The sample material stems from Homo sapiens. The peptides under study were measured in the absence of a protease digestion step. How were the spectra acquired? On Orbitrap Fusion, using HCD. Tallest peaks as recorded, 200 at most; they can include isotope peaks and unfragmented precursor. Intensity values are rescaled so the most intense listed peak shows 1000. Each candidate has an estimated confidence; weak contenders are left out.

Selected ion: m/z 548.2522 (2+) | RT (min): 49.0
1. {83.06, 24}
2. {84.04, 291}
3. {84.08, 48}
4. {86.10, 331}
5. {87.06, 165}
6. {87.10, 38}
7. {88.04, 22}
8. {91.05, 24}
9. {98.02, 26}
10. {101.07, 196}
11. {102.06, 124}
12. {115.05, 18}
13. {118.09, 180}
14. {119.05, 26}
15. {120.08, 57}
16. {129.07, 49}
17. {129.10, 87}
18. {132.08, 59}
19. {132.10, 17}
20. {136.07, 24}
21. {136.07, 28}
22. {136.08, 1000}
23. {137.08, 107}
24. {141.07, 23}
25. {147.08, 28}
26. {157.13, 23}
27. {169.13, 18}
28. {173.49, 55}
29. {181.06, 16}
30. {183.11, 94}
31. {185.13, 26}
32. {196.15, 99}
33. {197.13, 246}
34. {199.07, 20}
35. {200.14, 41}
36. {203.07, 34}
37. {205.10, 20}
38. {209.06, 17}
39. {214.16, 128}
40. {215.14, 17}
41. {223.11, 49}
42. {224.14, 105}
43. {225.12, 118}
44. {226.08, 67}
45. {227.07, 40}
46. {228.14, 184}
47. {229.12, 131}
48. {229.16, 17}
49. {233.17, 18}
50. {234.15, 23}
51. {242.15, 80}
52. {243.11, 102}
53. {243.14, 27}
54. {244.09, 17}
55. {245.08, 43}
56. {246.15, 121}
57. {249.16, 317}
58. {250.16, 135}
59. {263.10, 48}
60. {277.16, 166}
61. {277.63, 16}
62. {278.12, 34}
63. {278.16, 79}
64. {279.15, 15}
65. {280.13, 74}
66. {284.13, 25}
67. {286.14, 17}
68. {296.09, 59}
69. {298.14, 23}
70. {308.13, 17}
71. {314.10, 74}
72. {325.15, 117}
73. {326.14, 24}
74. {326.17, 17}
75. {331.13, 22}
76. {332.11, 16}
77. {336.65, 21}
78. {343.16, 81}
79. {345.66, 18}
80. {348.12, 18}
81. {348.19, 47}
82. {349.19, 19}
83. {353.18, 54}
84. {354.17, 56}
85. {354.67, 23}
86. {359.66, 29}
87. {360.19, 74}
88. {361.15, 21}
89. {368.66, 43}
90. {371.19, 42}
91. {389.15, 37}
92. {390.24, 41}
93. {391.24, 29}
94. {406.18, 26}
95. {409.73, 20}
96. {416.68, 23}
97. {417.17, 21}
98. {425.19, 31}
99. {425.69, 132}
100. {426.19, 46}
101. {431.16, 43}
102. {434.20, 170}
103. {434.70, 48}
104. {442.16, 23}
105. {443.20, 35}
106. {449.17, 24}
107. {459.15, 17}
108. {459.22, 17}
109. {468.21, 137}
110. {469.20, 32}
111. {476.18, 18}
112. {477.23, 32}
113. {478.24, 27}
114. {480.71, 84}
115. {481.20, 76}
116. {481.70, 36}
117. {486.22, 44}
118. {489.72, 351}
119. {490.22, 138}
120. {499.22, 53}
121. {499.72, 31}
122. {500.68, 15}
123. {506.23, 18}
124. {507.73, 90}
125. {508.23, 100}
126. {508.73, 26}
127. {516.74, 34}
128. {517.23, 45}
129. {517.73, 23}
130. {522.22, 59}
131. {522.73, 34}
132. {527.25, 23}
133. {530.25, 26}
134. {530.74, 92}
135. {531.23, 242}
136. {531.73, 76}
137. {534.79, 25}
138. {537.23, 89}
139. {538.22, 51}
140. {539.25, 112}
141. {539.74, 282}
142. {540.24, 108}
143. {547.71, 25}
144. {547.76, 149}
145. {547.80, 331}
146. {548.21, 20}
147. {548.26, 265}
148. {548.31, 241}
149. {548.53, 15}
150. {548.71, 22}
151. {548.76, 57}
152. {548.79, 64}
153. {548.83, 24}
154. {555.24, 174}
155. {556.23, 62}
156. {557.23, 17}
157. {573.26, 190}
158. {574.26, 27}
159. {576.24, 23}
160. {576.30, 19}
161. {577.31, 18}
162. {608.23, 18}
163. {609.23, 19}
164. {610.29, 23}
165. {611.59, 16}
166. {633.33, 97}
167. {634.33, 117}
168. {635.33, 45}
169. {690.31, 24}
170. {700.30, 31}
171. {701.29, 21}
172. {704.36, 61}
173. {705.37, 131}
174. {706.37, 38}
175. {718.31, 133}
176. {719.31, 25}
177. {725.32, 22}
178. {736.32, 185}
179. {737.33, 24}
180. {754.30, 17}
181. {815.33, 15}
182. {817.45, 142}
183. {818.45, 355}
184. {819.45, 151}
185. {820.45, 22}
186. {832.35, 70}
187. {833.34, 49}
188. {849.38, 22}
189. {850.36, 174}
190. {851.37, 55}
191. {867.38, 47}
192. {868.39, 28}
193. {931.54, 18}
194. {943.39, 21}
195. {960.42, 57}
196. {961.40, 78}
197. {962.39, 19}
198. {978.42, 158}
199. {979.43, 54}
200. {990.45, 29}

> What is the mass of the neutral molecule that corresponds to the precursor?
It is 1094.490 Da, since (m/z − 1.00728) × 2 gives that value.

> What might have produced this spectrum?
QLEDSYNQV (99%)

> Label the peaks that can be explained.
y(1) (118.09), y(2) (246.15), y(3) (360.19), y(5) (610.29), y(6) (725.32), b(2) (242.15), b(3) (371.19), b(4) (486.22), b(5) (573.26), b(6) (736.32), b(7) (850.36), b(8) (978.42), y(2)-H2O (228.14), y(2)-NH3 (229.12), y(3)-NH3 (343.16), y(4)-NH3 (506.23), b(2)-H2O (224.14), b(2)-NH3 (225.12), b(3)-H2O (353.18), b(3)-NH3 (354.17), b(4)-H2O (468.21), b(4)-NH3 (469.20), b(5)-H2O (555.24), b(5)-NH3 (556.23), b(6)-H2O (718.31), b(7)-H2O (832.35), b(7)-NH3 (833.34), b(8)-H2O (960.42), b(8)-NH3 (961.40), a(1) (101.07), a(2) (214.16), precursor-H2O²⁺ (539.25), precursor-NH3²⁺ (539.74), precursor²⁺ (548.26), int DS (203.07), int LE-CO (215.14), int ED-H2O (227.07), int NQ (243.11), int LE (243.14), int ED (245.08), int YN (278.12), int EDS-H2O (314.10), int EDS (332.11), int YNQ (406.18), Imm-E-H2O (84.04), Imm-L/I (86.10), Imm-N (87.06), Imm-D (88.04), Imm-E (102.06), Imm-Y (136.08), Imm-L/I+i (87.10), Imm-Y+i (137.08), precursor-NH3²⁺+i (540.24), b(5)-NH3+i (557.23), b(5)+i (574.26), b(6)+i (737.33), b(7)+i (851.37), b(8)+i (979.43)

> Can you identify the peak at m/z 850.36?
m/z 850.36 is identified as b(7), representing the first 7 residues (QLEDSYN), charge 1+.

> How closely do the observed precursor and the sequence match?
The theoretical m/z is 548.2513, which gives an error of +1.7 ppm.